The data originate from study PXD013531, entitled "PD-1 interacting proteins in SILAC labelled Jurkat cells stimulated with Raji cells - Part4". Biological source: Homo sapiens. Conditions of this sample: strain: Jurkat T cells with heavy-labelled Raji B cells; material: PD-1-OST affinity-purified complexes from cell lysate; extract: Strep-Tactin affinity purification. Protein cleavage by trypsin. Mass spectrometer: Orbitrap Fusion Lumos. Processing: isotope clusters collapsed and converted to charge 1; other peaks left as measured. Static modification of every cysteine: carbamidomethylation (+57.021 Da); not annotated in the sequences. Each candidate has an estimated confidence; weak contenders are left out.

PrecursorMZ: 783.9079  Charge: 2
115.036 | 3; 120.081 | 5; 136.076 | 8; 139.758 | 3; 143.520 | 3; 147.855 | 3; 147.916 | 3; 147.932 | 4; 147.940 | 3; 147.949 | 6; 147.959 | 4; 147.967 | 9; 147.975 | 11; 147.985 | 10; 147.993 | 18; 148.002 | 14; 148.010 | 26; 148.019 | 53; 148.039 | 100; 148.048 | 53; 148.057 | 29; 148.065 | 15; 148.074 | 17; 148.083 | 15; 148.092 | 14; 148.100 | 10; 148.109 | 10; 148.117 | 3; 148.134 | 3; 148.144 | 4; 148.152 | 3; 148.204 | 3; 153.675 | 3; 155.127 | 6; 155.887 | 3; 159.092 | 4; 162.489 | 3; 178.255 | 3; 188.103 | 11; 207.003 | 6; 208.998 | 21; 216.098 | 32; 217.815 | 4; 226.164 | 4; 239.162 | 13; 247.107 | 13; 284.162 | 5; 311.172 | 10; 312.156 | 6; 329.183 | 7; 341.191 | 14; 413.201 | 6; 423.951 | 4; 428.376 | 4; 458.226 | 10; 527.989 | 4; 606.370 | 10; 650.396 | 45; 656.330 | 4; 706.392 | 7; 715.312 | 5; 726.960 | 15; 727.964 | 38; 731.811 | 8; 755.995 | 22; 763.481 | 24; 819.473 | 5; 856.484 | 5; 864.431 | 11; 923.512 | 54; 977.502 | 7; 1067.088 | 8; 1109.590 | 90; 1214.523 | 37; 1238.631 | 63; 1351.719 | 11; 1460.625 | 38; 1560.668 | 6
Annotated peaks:
* 155.13 = y(1)
* 226.16 = y(2)
* 341.19 = y(3)
* 650.40 = y(6)
* 763.48 = y(7)
* 923.51 = y(8)
* 1109.59 = y(9)
* 1238.63 = y(10)
* 1351.72 = y(11)
* 216.10 = b(2)
* 329.18 = b(3)
* 458.23 = b(4)
* 311.17 = b(3)-H2O
* 312.16 = b(3)-NH3
* 188.10 = a(2)
* 159.09 = immonium W
Sequences that fit:
1) NTLEWCLPVIDAK[Label:13C(6)15N(2)], 99%
PTMs: a heavy SILAC label on K13
Formula: C64[13C]6H111N15[15N]2O21S
Explained intensity: 33%
Bond coverage: 9 of 12
Precursor neutral mass: 1565.801 Da